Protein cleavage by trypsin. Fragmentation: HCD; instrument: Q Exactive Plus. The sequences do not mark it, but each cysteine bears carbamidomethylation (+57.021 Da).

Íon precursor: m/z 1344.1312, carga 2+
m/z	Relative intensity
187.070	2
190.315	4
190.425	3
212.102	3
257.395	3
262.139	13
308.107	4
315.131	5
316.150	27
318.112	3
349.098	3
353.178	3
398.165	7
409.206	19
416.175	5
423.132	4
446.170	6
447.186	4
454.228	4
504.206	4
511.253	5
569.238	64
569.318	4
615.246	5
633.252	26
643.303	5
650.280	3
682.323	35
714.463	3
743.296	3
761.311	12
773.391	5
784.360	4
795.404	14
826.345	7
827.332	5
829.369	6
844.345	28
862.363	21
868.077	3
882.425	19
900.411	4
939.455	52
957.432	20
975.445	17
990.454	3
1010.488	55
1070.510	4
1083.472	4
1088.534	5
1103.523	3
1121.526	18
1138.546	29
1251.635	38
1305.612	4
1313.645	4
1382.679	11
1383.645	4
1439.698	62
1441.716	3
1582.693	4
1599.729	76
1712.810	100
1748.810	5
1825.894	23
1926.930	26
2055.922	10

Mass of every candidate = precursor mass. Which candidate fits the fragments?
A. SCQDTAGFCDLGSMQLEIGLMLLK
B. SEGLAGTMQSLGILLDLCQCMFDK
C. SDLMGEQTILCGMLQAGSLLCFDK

Option: C; peptide: SDLMGEQTILCGMLQAGSLLCFDK. Matches among the b and y ions: 0 for A, 2 for B and 25 for C.

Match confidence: high, 99%
Marked peaks:
| m/z | ion |
|---|---|
| 262.139 | y2 +DK |
| 409.206 | y3 +F |
| 569.238 | y4 +C |
| 682.323 | y5 +L |
| 795.404 | y6 +L |
| 882.425 | y7 +S |
| 939.455 | y8 +G |
| 1010.488 | y9 +A |
| 1138.546 | y10 +Q |
| 1251.635 | y11 +L |
| 1382.679 | y12 +M |
| 1439.698 | y13 +G |
| 1599.729 | y14 +C |
| 1712.810 | y15 +L |
| 1825.894 | y16 +I |
| 1926.930 | y17 +T |
| 316.150 | b3 +SDL |
| 447.186 | b4 +M |
| 504.206 | b5 +G |
| 633.252 | b6 +E |
| 761.311 | b7 +Q |
| 862.363 | b8 +T |
| 975.445 | b9 +I |
| 1088.534 | b10 +L |
| 1748.810 | b16 |
| 1121.526 | y10-NH3 |
| 1582.693 | y14-NH3 |
| 615.246 | b6-H2O |
| 743.296 | b7-H2O |
| 844.345 | b8-H2O |
| 957.432 | b9-H2O |
| 1070.510 | b10-H2O |
| 187.070 | internal-GE |
| 308.107 | internal-CF |
| 315.131 | internal-GEQ |
| 318.112 | internal-MGE |
| 349.098 | internal-CGM |
| 416.175 | internal-GEQT |
| 423.132 | internal-CFD |
| 446.170 | internal-MGEQ |